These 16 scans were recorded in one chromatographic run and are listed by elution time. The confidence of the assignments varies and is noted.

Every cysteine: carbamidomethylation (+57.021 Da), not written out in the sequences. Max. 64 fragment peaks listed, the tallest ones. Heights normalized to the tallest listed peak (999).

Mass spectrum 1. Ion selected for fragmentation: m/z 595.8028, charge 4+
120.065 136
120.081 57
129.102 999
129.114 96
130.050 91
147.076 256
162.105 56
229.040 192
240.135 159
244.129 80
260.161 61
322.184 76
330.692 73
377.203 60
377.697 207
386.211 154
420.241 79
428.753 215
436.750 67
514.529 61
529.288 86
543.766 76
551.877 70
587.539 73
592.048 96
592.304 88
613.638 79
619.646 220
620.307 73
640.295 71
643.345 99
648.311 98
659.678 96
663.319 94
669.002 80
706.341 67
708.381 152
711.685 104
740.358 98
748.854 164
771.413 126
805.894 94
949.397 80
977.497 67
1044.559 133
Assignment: KRTQEQISNVKYHEDFEKT
Probability correct: 0.90
Theoretical neutral mass: 2379.1819 Da
Error: +0.1 ppm
Share of listed intensity explained: 28%
Observed mass: 2379.182 Da
Ions assigned: 619.646 b15+++, 377.697 b6-NH3++, 748.854 y12++, 386.211 b6++, 120.065 y1, 771.413 b6, 711.685 b17+++, 643.345 b5, 648.311 y10++, 129.114 imm(R), 322.184 b5++, 377.203 y3, 120.081 imm(F)

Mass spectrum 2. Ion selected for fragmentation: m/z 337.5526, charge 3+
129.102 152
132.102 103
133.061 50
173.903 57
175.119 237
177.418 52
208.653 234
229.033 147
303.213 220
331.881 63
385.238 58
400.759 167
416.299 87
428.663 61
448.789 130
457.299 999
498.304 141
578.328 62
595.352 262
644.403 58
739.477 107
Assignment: PLRLDIKR
Probability correct: 0.99
Theoretical neutral mass: 1009.6396 Da
Error: -3.6 ppm
Share of listed intensity explained: 77%
Observed mass: 1009.636 Da
Ions assigned: 457.299 y7++, 595.352 b5, 175.119 y1, 208.653 y3++, 303.213 y2, 400.759 y6++, 498.304 LRLD internal, 448.789 y7-NH3++, 416.299 y3, 331.881 prec-NH3+++, 578.328 b5-NH3, 644.403 y5

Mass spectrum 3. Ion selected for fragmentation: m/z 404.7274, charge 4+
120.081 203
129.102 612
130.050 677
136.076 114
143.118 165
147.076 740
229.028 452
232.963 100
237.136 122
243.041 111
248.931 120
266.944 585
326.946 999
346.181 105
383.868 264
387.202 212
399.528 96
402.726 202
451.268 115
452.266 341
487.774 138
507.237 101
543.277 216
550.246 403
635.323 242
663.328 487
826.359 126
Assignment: KVDEAVAVLQAHHAK
Probability correct: 0.90
Theoretical neutral mass: 1614.8842 Da
Error: -2.3 ppm
Share of listed intensity explained: 20%
Observed mass: 1614.880 Da
Ions assigned: 129.102 y1-H2O, 452.266 y8++, 543.277 b5, 402.726 y7++, 487.774 y9++, 346.181 y6++

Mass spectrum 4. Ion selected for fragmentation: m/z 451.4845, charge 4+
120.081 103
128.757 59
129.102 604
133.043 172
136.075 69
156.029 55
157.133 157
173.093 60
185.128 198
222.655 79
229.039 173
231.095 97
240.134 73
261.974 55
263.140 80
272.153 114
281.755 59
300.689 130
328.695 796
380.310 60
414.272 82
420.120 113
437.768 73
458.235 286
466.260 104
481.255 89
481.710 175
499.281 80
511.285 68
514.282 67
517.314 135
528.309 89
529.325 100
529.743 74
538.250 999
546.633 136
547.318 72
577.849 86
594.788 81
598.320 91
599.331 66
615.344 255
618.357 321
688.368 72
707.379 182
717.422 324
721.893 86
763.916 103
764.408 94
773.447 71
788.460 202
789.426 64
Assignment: KVSVNSLCSGDPDRRL
Probability correct: 0.90
Theoretical neutral mass: 1801.9105 Da
Error: -0.9 ppm
Share of listed intensity explained: 39%
Observed mass: 1801.909 Da
Ions assigned: 538.250 y9++, 328.695 y5++, 458.235 y8++, 615.344 b6, 133.043 imm(C(cam)), 420.120 CSGD internal, 598.320 b6-NH3, 528.309 b5, 414.272 b4, 594.788 y10++, 222.655 y3++, 511.285 b5-NH3

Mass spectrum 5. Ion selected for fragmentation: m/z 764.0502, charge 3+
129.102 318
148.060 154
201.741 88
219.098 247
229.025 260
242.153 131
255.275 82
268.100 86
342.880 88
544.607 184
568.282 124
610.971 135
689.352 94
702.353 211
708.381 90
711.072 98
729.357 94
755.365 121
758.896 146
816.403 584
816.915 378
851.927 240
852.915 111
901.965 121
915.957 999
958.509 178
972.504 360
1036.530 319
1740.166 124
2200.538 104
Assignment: KGRARQYTSPEEIDAQLQAE
Probability correct: 0.90
Theoretical neutral mass: 2289.1349 Da
Error: -2.7 ppm
Share of listed intensity explained: 52%
Observed mass: 2289.129 Da
Ions assigned: 915.957 b16++, 816.403 b14++, 972.504 b17++, 1036.530 b18++, 219.098 y2, 851.927 b15++, 702.353 b12++, 148.060 y1, 758.896 b13++

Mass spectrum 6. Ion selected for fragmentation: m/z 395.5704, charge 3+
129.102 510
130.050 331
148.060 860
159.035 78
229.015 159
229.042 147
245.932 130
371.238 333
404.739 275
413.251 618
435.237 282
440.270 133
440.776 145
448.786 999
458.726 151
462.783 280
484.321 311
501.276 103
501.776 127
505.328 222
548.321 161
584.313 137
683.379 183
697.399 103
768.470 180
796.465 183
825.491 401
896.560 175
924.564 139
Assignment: KLEARLNVLE
Probability correct: 0.90
Theoretical neutral mass: 1183.6925 Da
Error: -2.6 ppm
Share of listed intensity explained: 42%
Observed mass: 1183.689 Da
Ions assigned: 148.060 y1, 413.251 b7++, 825.491 b7, 130.050 y1-H2O, 462.783 b8++, 404.739 b7-NH3++, 796.465 y7-H2O, 896.560 a8, 924.564 b8

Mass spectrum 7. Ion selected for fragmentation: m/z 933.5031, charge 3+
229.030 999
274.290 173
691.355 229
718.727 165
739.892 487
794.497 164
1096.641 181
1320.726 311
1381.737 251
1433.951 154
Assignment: KPQLAQKPSQDVPPPATAAAGGPPHPQL
Probability correct: 0.60
Observed mass: 2797.487 Da
Ions assigned: 739.892 y16++, 1320.726 b12, 1381.737 y15, 691.355 y15++, 794.497 b7

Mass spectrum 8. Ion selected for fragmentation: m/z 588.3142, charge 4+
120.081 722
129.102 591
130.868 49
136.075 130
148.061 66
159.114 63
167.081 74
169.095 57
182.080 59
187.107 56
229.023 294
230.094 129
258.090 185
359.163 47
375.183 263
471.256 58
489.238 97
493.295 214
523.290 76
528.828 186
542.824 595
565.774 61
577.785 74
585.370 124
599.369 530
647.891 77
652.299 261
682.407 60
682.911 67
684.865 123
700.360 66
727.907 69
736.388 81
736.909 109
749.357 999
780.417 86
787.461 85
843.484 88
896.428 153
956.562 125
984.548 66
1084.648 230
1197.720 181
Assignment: KIASASRVTAVIPCFPYARQD
Probability correct: 0.90
Theoretical neutral mass: 2349.2263 Da
Error: +0.6 ppm
Share of listed intensity explained: 63%
Observed mass: 2349.228 Da
Ions assigned: 749.357 y6, 120.081 imm(F), 542.824 b11++, 599.369 b12++, 375.183 y6++, 652.299 y5, 1084.648 b11, 493.295 b10++, 258.090 PC internal, 1197.720 b12, 896.428 y7, 136.075 imm(Y), 230.094 PC-CO internal, 489.238 y4, 647.891 b13++, 727.907 b14++

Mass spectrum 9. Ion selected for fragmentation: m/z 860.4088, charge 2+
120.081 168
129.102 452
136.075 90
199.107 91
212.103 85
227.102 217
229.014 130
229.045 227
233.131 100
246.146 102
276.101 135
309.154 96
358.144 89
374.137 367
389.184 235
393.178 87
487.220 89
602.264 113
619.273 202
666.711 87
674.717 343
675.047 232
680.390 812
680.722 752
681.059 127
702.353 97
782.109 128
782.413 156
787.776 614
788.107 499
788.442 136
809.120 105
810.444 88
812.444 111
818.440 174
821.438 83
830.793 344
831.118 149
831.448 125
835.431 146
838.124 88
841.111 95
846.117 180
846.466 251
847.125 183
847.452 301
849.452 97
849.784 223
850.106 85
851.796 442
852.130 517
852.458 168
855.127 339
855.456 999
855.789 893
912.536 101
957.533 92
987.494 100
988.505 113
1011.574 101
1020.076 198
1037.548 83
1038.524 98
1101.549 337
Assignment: M(ox)QLKPMEINPEM(ox)LN
Probability correct: 0.90
Theoretical neutral mass: 1718.8042 Da
Error: -0.6 ppm
Share of listed intensity explained: 10%
Observed mass: 1718.803 Da
Ions assigned: 1101.549 b9, 389.184 b3, 619.273 y5, 276.101 b2, 988.505 b8 isotope, 246.146 y2, 987.494 b8, 393.178 y3, 212.103 b2-CH4SO, 1037.548 b9-CH4SO

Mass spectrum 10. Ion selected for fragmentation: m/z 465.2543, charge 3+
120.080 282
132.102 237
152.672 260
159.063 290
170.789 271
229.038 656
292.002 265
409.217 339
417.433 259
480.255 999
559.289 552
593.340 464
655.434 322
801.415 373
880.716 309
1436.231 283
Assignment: KMALDIEIAAYR
Probability correct: 0.90
Theoretical neutral mass: 1392.7435 Da
Error: -1.8 ppm
Share of listed intensity explained: 44%
Observed mass: 1392.741 Da
Ions assigned: 480.255 y4, 559.289 b5, 593.340 y5, 801.415 b7, 409.217 y3

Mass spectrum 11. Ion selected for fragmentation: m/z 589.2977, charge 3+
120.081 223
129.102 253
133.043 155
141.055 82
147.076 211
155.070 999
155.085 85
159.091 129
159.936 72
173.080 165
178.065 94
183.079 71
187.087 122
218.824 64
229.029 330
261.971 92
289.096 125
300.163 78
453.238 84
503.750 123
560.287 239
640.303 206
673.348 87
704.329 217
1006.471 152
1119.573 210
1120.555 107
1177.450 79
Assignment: KSKEEAFDAICQLVAG
Probability correct: 0.90
Theoretical neutral mass: 1764.8716 Da
Error: -0.2 ppm
Share of listed intensity explained: 38%
Observed mass: 1764.871 Da
Ions assigned: 560.287 b10++, 120.081 imm(F), 704.329 b12++, 147.076 y2, 1119.573 b10, 640.303 b11++, 133.043 imm(C(cam)), 1006.471 b9, 503.750 b9++, 673.348 b6

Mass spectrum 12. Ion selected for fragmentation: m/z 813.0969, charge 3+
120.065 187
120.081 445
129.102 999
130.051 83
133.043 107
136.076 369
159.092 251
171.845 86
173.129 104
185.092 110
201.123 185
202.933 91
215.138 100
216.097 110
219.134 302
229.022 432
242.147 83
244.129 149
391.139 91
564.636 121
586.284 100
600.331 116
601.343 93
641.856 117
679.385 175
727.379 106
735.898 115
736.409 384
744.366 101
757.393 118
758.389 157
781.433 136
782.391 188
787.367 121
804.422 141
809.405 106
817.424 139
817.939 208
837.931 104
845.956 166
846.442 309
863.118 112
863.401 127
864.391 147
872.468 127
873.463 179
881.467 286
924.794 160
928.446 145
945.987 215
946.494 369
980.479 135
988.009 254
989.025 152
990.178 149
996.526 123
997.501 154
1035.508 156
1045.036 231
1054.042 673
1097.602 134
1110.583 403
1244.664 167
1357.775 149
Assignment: KKNQMQIASTLLNYGAETNIVT
Probability correct: 0.90
Theoretical neutral mass: 2436.2683 Da
Error: +0.3 ppm
Share of listed intensity explained: 35%
Observed mass: 2436.269 Da
Ions assigned: 129.102 b2++, 136.076 imm(Y), 946.494 b17++ isotope, 219.134 y2, 881.467 b16++, 988.009 b18-NH3++, 1045.036 b19-NH3++, 945.987 b17++, 120.065 y1, 201.123 y2-H2O, 845.956 b15++, 758.389 b6, 804.422 y8, 817.424 b14++, 872.468 b16-H2O++, 996.526 b18++, 735.898 b13++

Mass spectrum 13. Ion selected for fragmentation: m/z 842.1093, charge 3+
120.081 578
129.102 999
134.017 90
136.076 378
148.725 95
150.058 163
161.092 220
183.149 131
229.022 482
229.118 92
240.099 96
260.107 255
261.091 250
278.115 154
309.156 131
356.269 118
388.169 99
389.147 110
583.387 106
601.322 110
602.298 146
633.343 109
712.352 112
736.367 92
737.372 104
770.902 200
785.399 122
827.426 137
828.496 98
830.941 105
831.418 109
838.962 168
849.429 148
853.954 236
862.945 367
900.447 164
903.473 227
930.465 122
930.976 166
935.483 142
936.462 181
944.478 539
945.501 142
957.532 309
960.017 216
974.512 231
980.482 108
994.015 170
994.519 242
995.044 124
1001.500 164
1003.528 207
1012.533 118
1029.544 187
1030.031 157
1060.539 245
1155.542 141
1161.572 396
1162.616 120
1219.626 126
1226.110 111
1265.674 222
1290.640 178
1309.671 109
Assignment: KVKPVFEEPPNPTNVEISLQQM
Probability correct: 0.90
Theoretical neutral mass: 2523.3043 Da
Error: +0.7 ppm
Share of listed intensity explained: 29%
Observed mass: 2523.306 Da
Ions assigned: 120.081 imm(F), 957.532 b8, 260.107 y2-H2O, 261.091 y2-NH3, 994.519 b18-H2O++, 903.473 b16++, 1265.674 b11, 960.017 b17++, 1003.528 b18++, 838.962 b15++, 150.058 y1, 278.115 y2, 309.156 PPN internal, 930.465 y8-NH3, 356.269 b3, 389.147 y3-NH3, 633.343 b11++, 828.496 b7

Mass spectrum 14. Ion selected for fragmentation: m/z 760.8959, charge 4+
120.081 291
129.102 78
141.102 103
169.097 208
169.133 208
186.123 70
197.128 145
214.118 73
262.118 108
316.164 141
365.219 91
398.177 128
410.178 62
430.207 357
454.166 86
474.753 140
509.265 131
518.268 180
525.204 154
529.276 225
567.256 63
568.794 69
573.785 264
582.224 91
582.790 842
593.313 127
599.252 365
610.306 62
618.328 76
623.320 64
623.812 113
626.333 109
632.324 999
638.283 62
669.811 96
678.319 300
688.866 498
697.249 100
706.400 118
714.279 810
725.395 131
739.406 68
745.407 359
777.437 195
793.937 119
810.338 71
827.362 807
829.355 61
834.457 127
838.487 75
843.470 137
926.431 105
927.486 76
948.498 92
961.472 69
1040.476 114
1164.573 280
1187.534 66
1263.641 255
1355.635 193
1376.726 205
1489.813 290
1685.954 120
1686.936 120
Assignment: KRMFESENKILSKEGVIHFLELYET
Probability correct: 0.50
Observed mass: 3039.554 Da
Ions assigned: 632.324 b10++, 582.790 y9++, 688.866 b11++, 120.081 imm(F), 1164.573 y9, 573.785 y9-H2O++, 1263.641 b10, 1376.726 b11, 593.313 b15+++, 623.812 b10-NH3++, 626.333 b16+++, 623.320 b10-H2O++

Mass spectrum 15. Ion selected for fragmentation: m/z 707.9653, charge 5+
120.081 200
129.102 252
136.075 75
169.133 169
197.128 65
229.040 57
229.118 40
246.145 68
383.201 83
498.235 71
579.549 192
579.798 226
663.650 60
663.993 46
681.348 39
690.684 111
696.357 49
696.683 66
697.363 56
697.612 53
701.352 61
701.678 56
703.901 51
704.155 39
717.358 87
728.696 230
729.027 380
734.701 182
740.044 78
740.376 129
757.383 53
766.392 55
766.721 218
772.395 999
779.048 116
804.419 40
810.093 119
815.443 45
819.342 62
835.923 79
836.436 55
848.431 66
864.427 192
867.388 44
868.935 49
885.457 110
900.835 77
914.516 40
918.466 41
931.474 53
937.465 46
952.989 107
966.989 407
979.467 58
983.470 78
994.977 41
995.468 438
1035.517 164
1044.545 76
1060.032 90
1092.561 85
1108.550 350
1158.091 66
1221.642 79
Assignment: KLAM(ox)QEFMILPVGAANFREAMRIGAEVYHNL
Probability correct: 0.85
Also possible: KLAMQEFM(ox)ILPVGAANFREAMRIGAEVYHNL - 0.05
Theoretical neutral mass: 3534.7938 Da
Error: -1.0 ppm
Share of listed intensity explained: 42%
Observed mass: 3534.790 Da
Ions assigned for the leading candidate: 772.395 y21+++, 995.468 b8, 1108.550 b9, 120.081 imm(F), 864.427 b7, 740.376 y20+++ isotope, 810.093 y22+++, 1060.032 y19++, 717.358 b6, 383.201 y3, 1221.642 b10, 740.044 y20+++, 136.075 imm(Y), 498.235 b8++, 246.145 y2, 1158.091 y21++, 836.436 a7, 931.474 b8-CH4SO, 229.118 y2-NH3

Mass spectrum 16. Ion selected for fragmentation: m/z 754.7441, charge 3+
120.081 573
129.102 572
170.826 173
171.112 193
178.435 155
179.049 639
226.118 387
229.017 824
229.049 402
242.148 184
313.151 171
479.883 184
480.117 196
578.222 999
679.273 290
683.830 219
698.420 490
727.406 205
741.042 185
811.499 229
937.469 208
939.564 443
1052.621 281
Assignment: KIQASGILQLFASLLTPQSSC
Probability correct: 0.90
Theoretical neutral mass: 2261.2090 Da
Error: +0.7 ppm
Share of listed intensity explained: 56%
Observed mass: 2261.210 Da
Ions assigned: 578.222 y5, 179.049 y1, 120.081 imm(F), 698.420 b7, 939.564 b9, 226.118 PQ internal, 679.273 y6, 811.499 b8, 171.112 GI internal, 242.148 IQ internal, 313.151 PQS internal

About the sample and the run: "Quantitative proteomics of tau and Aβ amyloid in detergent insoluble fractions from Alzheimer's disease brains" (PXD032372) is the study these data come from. Sampled organism(s): Homo sapiens. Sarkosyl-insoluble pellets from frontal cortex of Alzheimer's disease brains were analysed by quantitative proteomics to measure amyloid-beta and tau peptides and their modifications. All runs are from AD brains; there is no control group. Experimental condition: material: frontal cortex; clinical group: Alzheimer's disease. Peptides were produced with Lys-N as the protease. Instrument: Orbitrap Eclipse; fragmentation: HCD.